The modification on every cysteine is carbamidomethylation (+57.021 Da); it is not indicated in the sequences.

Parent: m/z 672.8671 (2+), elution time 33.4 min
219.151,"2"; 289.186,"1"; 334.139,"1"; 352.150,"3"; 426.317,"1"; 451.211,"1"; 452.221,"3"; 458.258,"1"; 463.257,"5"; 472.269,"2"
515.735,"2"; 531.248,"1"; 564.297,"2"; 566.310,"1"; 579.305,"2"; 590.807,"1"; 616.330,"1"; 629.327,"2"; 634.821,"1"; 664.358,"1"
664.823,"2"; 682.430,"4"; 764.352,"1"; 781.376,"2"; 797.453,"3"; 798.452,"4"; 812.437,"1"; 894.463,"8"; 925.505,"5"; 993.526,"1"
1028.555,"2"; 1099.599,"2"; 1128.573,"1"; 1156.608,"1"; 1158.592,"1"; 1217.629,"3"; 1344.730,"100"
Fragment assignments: 289.19 is y3+; 463.26 is b8++; 564.30 is b10++; 590.81 is b11-H2O++; 616.33 is y11++; 664.36 is parent-NH3++; 682.43 is b6+; 797.45 is b7+; 925.51 is b8+; 1344.73 is parent+
Sequence: ILRAIDDQMAAK (highly likely, 90%)
Mods: none
Molecular formula: C57H101N17O18S
Theoretical neutral mass: 1343.7231 Da
Precursor mass error: -2.6 ppm
Matched intensity: 70%
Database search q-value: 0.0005
Measured neutral mass: 1343.720 Da
Probable second peptide in the scan: STYVICNGFKR [z=2] - 352.15 is b3+; 781.38 is y6+; 894.46 is y7+; 993.53 is y8+

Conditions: Organism: Flavobacterium johnsoniae. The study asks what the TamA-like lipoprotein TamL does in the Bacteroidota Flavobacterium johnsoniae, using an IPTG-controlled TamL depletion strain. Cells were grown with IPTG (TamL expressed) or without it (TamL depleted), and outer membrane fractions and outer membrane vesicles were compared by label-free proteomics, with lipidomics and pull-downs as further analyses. Sample conditions: medium: CYE medium. Proteins were digested with trypsin. MS instrument: timsTOF Pro.